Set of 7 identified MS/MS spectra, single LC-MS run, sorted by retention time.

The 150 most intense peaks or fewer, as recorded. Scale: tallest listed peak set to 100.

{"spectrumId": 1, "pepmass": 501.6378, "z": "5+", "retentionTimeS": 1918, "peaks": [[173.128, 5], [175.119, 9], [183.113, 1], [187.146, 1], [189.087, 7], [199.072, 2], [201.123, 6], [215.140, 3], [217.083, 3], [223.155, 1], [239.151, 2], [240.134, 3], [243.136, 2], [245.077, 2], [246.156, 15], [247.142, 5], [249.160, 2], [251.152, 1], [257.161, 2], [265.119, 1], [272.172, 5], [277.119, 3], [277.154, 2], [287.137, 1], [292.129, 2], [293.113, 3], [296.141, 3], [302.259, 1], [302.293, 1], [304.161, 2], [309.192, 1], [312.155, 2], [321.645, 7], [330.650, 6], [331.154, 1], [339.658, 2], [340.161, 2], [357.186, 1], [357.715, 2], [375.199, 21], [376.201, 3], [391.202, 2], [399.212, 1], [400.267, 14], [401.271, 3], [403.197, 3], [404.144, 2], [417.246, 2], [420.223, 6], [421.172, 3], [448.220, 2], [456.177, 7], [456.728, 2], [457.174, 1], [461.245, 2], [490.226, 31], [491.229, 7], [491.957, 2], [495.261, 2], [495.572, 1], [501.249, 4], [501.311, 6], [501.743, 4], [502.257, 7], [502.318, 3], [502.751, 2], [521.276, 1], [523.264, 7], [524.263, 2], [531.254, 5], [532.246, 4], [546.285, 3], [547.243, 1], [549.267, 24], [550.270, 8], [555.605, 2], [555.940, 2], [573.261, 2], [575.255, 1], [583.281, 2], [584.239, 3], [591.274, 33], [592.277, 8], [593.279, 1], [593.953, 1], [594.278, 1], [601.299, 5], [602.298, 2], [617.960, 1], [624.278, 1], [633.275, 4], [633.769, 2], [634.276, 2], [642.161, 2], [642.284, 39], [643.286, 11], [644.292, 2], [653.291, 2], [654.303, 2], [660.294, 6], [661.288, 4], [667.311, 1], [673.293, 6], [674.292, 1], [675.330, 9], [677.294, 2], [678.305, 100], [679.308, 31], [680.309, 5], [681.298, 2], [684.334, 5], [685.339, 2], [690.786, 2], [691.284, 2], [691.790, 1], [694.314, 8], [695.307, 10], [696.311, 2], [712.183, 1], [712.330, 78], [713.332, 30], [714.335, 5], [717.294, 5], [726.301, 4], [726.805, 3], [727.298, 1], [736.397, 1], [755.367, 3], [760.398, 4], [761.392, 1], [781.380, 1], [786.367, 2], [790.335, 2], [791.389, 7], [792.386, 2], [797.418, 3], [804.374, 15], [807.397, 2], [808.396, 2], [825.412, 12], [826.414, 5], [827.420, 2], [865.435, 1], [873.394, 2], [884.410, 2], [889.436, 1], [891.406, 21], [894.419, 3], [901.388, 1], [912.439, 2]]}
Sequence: HIGTGGMADTRDPDALDHEDPRK [90%]
Fragment matches: 223.155 a2; 251.152 b2; 391.202 y6^2; 400.267 y3; 401.271 y3 M+1; 523.264 b6; 524.263 b6 M+1; 549.267 b11^2; 555.605 y14^3; 555.940 y14^3 M+1; 593.953 y15^3; 654.303 b7
Looks chimeric with: KQYEYISTDEAR (3+, m/z 501.58): 175.119 y1; 246.156 y2; 257.161 b2; 375.199 y3; 420.223 b3; 490.226 y4; 591.274 y5; 678.305 y6; 712.330 b5; 791.389 y7; 825.412 b6

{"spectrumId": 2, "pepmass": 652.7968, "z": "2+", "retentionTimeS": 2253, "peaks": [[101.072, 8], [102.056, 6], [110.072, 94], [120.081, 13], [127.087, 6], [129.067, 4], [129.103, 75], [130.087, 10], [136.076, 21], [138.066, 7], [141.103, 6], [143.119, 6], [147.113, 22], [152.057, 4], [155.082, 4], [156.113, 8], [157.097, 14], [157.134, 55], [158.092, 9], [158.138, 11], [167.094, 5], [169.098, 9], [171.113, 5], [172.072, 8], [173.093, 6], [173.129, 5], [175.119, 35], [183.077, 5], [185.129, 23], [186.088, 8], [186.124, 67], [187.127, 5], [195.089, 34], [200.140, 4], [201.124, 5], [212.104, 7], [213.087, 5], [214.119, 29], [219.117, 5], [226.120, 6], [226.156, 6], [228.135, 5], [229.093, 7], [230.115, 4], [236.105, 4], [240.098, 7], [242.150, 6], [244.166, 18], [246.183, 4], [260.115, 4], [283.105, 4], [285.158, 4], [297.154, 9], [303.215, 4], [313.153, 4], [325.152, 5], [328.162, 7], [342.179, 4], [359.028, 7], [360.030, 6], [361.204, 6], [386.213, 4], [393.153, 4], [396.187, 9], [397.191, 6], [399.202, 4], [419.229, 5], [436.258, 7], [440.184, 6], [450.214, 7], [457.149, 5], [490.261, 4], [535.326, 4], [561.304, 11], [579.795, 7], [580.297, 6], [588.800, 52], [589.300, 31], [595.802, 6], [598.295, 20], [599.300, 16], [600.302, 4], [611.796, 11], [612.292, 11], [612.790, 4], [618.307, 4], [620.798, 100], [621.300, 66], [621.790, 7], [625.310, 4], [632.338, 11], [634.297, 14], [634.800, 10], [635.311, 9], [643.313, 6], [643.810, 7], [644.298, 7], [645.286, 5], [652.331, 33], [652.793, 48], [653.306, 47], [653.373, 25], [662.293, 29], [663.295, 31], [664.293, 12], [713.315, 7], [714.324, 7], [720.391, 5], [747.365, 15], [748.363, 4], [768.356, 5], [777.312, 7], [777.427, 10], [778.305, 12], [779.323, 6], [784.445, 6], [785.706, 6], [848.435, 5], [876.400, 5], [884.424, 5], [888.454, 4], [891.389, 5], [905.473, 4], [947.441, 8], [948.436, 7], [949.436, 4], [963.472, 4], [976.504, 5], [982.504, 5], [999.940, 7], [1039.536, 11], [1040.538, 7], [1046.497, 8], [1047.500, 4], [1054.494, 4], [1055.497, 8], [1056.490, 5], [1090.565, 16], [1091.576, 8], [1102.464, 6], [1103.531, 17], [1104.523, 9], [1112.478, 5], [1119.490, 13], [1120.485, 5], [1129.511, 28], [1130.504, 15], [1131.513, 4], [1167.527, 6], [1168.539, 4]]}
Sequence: HGM(ox)DQVM(ox)IWR [99%]
Fragment matches: 101.072 immonium Q; 110.072 immonium H; 158.092 y1-NH3; 167.094 a2; 175.119 y1; 195.089 b2; 361.204 y2; 393.153 b4-CH4SO; 457.149 b4; 620.798 parent-CH4SO^2; 621.300 parent-CH4SO^2 M+1; 644.298 parent-NH3^2; 720.391 y5; 784.445 y6-CH4SO; 848.435 y6; 963.472 y7; 1103.531 y9-CH4SO; 1112.478 b9-H2O; 1167.527 y9; 1168.539 y9 M+1

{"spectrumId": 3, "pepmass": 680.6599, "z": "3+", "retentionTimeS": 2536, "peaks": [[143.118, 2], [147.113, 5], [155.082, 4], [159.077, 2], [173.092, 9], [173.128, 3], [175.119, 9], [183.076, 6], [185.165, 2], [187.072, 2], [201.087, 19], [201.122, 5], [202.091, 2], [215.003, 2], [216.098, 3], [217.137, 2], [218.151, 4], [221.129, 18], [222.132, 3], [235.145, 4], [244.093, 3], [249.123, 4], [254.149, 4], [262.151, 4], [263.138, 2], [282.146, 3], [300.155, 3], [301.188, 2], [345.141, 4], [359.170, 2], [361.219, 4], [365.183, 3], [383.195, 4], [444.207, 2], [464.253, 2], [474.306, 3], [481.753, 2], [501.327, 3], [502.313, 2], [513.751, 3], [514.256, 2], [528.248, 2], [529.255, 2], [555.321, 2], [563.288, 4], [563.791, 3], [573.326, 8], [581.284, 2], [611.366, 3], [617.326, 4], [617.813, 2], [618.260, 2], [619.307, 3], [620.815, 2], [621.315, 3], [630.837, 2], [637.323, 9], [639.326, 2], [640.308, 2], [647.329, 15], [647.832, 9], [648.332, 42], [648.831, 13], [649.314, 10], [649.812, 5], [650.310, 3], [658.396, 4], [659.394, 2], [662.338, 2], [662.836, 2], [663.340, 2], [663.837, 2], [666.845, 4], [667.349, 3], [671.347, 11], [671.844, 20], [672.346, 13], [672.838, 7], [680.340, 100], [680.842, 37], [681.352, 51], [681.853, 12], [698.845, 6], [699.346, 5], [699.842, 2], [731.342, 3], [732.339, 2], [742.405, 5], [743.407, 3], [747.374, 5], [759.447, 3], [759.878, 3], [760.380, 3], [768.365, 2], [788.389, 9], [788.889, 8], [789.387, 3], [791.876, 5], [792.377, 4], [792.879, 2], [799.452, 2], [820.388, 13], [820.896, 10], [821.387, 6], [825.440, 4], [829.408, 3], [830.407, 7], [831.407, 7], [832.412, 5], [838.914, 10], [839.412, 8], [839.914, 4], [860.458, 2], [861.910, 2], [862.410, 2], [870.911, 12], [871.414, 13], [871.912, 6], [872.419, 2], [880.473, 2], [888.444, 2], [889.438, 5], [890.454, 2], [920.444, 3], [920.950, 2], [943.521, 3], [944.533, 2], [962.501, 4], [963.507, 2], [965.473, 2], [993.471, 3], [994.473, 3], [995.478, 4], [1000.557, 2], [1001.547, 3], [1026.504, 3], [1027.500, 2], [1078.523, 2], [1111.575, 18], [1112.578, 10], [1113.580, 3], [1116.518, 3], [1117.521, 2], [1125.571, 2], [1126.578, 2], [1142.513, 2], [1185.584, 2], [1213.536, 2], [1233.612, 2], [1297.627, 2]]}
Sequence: EAVTGGEVGDVHM(ox)MHIVSR [95%]
Fragment matches: 173.092 a2; 175.119 y1; 183.076 b2-H2O; 201.087 b2; 202.091 b2 M+1; 216.098 int(TGG); 244.093 int(GGE); 262.151 y2; 282.146 b3-H2O; 300.155 b3; 345.141 int(TGGE); 361.219 y3; 383.195 b4-H2O; 474.306 y4; 481.753 y8-CH4SO^2; 513.751 y8^2; 514.256 y8^2 M+1; 563.288 y9^2; 563.791 y9^2 M+1; 611.366 y5; 640.308 y11-H2O^2; 649.314 y11^2; 649.812 y11^2 M+1; 650.310 y11^2 M+2; 666.845 y12-CH4SO^2; 667.349 y12-CH4SO^2 M+1; 698.845 y12^2; 699.346 y12^2 M+1; 699.842 y12^2 M+2; 742.405 y6; 743.407 y6 M+1; 759.878 y14-CH4SO^2; 760.380 y14-CH4SO^2 M+1; 788.389 y15-CH4SO^2; 788.889 y15-CH4SO^2 M+1; 789.387 y15-CH4SO^2 M+2; 791.876 y14^2; 792.377 y14^2 M+1; 792.879 y14^2 M+2; 820.388 y15^2; 820.896 y15^2 M+1; 825.440 y7-CH4SO; 838.914 y16-CH4SO^2; 839.412 y16-CH4SO^2 M+1; 839.914 y16-CH4SO^2 M+2; 861.910 y16-H2O^2; 862.410 y16-H2O^2 M+1; 870.911 y16^2; 871.414 y16^2 M+1; 871.912 y16^2 M+2; 872.419 y16^2 M+3; 888.444 y17-CH4SO^2; 889.438 y7; 920.444 y17^2; 920.950 y17^2 M+1; 962.501 y8-CH4SO; 963.507 y8-CH4SO M+1; 1026.504 y8; 1027.500 y8 M+1; 1125.571 y9; 1126.578 y9 M+1; 1233.612 y11-CH4SO; 1297.627 y11

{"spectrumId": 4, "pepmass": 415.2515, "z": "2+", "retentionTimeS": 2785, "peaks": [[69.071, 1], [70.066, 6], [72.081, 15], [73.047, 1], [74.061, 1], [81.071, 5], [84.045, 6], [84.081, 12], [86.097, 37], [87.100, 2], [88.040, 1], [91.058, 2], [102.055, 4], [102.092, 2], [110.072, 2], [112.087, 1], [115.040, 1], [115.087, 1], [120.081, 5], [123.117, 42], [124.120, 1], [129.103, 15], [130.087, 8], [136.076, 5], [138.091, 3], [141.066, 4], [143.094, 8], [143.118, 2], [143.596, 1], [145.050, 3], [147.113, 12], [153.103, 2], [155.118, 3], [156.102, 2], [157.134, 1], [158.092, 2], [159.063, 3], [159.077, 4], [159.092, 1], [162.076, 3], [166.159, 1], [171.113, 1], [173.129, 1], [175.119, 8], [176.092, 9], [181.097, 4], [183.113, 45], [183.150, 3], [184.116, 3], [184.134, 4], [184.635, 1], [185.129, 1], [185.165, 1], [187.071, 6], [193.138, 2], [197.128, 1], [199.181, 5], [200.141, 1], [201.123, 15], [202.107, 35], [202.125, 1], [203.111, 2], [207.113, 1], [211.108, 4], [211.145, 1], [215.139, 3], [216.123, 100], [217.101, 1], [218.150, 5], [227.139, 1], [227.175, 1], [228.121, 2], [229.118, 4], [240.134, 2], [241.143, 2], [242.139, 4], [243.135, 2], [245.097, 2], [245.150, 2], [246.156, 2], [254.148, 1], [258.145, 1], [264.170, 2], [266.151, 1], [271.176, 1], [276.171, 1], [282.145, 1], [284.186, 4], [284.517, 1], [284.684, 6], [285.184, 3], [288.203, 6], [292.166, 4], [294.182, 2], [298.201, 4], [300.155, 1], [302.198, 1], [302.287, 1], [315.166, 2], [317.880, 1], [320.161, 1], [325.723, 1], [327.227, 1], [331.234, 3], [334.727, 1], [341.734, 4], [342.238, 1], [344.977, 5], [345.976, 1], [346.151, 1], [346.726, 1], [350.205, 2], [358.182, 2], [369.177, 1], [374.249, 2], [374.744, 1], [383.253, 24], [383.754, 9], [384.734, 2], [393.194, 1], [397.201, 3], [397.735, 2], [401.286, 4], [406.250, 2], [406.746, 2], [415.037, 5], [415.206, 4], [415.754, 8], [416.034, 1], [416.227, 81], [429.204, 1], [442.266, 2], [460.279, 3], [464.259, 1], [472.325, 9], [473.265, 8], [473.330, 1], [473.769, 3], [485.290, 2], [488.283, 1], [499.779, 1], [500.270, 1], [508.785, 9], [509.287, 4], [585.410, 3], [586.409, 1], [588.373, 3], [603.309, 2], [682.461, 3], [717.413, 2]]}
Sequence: M(ox)PIAILR [90%]
Fragment matches: 70.066 immonium P; 86.097 immonium L/I; 87.100 immonium L/I M+1; 112.087 immonium R-NH3; 158.092 y1-NH3; 175.119 y1; 181.097 b2-CH4SO; 217.101 a2; 245.097 b2; 271.176 y2-NH3; 288.203 y2; 294.182 b3-CH4SO; 341.734 y6^2; 342.238 y6^2 M+1; 358.182 b3; 383.253 parent-CH4SO^2; 383.754 parent-CH4SO^2 M+1; 401.286 y3; 406.250 parent-H2O^2; 472.325 y4; 473.330 y4 M+1; 585.410 y5; 586.409 y5 M+1; 682.461 y6

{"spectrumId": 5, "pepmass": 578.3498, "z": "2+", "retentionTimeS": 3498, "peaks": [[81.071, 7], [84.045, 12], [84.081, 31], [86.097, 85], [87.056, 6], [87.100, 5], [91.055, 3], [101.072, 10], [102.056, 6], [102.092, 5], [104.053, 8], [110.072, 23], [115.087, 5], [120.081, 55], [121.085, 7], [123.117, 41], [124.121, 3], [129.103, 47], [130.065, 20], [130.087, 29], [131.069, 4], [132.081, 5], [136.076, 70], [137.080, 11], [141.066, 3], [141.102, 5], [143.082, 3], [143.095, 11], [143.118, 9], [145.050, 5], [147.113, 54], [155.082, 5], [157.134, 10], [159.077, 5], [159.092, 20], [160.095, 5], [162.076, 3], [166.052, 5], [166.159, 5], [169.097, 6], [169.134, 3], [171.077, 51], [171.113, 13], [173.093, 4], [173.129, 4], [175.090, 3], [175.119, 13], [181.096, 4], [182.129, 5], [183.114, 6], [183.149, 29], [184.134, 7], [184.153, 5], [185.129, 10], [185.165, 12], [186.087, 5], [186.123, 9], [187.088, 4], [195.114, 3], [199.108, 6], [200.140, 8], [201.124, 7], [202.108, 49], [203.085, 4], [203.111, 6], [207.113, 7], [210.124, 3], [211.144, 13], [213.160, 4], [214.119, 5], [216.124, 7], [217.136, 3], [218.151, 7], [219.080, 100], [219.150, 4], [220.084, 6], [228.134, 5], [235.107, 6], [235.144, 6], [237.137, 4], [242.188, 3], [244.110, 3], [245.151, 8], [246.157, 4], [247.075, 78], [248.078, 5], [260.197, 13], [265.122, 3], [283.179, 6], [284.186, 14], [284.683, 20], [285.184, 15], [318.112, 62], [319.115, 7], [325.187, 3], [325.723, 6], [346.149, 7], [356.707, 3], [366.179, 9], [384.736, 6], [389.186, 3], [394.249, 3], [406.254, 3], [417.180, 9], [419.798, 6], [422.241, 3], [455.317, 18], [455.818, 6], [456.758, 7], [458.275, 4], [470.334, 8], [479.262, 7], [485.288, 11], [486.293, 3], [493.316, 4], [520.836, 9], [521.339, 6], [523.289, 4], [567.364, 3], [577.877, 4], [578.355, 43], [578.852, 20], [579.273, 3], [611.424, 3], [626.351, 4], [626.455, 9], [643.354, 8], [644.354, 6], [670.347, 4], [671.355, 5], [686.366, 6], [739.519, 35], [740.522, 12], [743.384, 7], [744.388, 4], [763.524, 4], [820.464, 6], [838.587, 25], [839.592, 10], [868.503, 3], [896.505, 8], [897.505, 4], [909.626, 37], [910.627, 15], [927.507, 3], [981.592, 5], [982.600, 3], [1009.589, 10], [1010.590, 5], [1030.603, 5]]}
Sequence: DMAVIRPLLK [99%]
Fragment matches: 84.081 immonium K-NH3; 86.097 immonium L/I; 87.100 immonium L/I M+1; 104.053 immonium M; 129.103 y1-H2O; 130.087 y1-NH3; 147.113 y1; 219.080 a2; 220.084 a2 M+1; 242.188 y2-H2O; 247.075 b2; 248.078 b2 M+1; 260.197 y2; 318.112 b3; 319.115 b3 M+1; 389.186 a4; 417.180 b4; 419.798 y7^2; 455.317 y8^2; 455.818 y8^2 M+1; 470.334 y4; 520.836 y9^2; 521.339 y9^2 M+1; 578.355 parent^2; 578.852 parent^2 M+1; 686.366 b6; 739.519 y6; 740.522 y6 M+1; 838.587 y7; 839.592 y7 M+1; 868.503 a8; 896.505 b8; 897.505 b8 M+1; 909.626 y8; 910.627 y8 M+1; 981.592 a9; 982.600 a9 M+1; 1009.589 b9; 1010.590 b9 M+1
Looks chimeric with: VHEIPIVNVPGKPLPPPAPVSR (4+, m/z 579.09): 175.119 y1; 237.137 b2; 366.179 b3; 458.275 y4; 479.262 b4; 820.464 y8; 1030.603 y10

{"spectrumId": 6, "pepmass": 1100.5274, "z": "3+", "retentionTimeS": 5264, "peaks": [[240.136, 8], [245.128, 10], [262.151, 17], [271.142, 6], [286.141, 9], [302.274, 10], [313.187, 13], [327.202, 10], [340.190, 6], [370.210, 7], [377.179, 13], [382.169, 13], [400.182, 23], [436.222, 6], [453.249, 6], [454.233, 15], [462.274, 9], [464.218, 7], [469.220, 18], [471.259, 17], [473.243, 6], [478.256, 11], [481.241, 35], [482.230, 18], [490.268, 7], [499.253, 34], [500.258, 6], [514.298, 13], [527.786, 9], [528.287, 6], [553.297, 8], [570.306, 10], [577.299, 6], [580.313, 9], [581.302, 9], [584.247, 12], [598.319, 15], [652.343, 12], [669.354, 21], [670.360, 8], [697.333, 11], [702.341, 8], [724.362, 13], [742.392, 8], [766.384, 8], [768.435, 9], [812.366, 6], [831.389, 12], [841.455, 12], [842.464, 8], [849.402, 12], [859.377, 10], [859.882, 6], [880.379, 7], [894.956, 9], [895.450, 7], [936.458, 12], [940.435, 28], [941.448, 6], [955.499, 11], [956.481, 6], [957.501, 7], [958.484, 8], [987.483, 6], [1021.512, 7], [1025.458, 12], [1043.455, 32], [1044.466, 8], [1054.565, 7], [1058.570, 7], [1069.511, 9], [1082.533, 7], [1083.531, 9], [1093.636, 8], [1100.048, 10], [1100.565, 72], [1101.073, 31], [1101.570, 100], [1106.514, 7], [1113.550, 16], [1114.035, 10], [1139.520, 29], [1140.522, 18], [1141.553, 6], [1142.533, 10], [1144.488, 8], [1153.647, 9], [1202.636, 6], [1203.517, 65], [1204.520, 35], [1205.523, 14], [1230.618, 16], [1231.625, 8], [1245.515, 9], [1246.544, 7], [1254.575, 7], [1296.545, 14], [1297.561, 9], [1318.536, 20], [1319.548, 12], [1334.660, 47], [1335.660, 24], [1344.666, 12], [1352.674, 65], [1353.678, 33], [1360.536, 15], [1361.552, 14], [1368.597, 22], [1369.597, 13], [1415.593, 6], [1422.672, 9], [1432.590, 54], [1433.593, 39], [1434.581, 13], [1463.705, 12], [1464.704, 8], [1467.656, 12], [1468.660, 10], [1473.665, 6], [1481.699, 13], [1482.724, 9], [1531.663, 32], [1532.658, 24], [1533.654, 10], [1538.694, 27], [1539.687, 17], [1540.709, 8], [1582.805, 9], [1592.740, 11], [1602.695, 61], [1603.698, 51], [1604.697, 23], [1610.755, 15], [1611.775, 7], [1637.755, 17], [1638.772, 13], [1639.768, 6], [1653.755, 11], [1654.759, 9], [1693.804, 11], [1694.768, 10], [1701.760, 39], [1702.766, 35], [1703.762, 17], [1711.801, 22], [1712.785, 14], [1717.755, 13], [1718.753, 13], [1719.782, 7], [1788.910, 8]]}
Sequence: ASLKNPMVNVVSINDPFIDTTYM(ox)EYM(ox)FK [90%]
Fragment matches: 478.256 b9^2; 514.298 b5; 527.786 b10^2; 528.287 b10^2 M+1; 742.392 b7; 841.455 b8; 842.464 b8 M+1; 859.377 y13^2; 859.882 y13^2 M+1; 955.499 b9; 1054.565 b10; 1144.488 y8; 1153.647 b11; 1245.515 y9; 1296.545 y10-CH4SO; 1360.536 y10; 1582.805 b15; 1602.695 y12-H2O; 1603.698 y12-H2O M+1; 1604.697 y12-H2O M+2; 1653.755 y13-CH4SO; 1654.759 y13-CH4SO M+1; 1717.755 y13; 1718.753 y13 M+1

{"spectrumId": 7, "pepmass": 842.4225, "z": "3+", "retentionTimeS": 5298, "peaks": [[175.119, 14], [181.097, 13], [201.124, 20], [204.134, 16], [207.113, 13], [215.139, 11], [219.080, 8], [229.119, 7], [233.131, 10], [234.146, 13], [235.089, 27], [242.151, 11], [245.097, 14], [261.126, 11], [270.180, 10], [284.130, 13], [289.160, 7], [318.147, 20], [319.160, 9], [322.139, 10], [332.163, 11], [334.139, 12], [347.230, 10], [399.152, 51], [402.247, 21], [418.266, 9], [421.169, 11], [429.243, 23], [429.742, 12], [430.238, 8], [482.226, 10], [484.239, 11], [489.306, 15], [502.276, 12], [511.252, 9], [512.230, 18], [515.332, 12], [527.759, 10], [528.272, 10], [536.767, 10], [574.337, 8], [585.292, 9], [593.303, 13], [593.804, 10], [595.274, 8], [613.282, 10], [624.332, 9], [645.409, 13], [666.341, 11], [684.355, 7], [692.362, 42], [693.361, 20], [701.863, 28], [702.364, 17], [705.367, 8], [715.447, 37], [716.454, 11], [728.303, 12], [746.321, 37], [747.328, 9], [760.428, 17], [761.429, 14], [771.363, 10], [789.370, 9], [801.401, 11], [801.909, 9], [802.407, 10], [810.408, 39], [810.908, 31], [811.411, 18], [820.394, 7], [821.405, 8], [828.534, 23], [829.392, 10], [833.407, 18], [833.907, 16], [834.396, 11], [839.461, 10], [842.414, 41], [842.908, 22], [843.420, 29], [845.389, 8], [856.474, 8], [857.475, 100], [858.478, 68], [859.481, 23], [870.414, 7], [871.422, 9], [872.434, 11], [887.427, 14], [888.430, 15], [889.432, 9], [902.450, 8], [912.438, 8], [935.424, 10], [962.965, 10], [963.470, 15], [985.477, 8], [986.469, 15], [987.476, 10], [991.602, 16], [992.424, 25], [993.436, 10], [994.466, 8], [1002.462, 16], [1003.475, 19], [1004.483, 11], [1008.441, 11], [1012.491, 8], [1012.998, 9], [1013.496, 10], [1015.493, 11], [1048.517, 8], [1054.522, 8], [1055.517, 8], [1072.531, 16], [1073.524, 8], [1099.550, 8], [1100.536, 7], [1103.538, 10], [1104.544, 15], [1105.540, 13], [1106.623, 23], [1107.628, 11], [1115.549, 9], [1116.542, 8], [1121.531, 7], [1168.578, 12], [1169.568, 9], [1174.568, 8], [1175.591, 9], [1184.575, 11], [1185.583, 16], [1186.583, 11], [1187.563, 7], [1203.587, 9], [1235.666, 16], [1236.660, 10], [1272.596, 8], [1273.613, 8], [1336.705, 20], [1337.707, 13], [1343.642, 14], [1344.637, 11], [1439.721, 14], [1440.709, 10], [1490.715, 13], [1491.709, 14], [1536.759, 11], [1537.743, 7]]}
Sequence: VAM(ox)LAVTGYLFAEQWHPLYDGK [90%]
Fragment matches: 204.134 y2; 318.147 b3; 319.160 y3; 482.226 y4; 502.276 b5; 692.362 y6; 693.361 y6 M+1; 858.478 b9-CH4SO; 859.481 b9-CH4SO M+1; 912.438 y15^2; 962.965 y16^2; 963.470 y16^2 M+1; 1003.475 y17-H2O^2; 1012.491 y17^2; 1012.998 y17^2 M+1; 1013.496 y17^2 M+2; 1015.493 y8; 1104.544 y19^2; 1235.666 b12-H2O; 1236.660 b12-H2O M+1; 1272.596 y10; 1343.642 y11; 1344.637 y11 M+1; 1490.715 y12; 1491.709 y12 M+1

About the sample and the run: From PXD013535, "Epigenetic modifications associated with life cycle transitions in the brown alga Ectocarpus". Organism(s): Ectocarpus siliculosus. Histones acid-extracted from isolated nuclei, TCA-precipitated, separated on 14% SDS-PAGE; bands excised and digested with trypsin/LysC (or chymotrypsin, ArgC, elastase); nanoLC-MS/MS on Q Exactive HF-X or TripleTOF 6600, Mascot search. Experimental condition: strain: Ec32; material: histones from isolated nuclei; extract: acid-extracted histones, SDS-PAGE gel band, protease digest. The sample was digested using trypsin. Note that the data were acquired on Q Exactive HF-X with HCD fragmentation.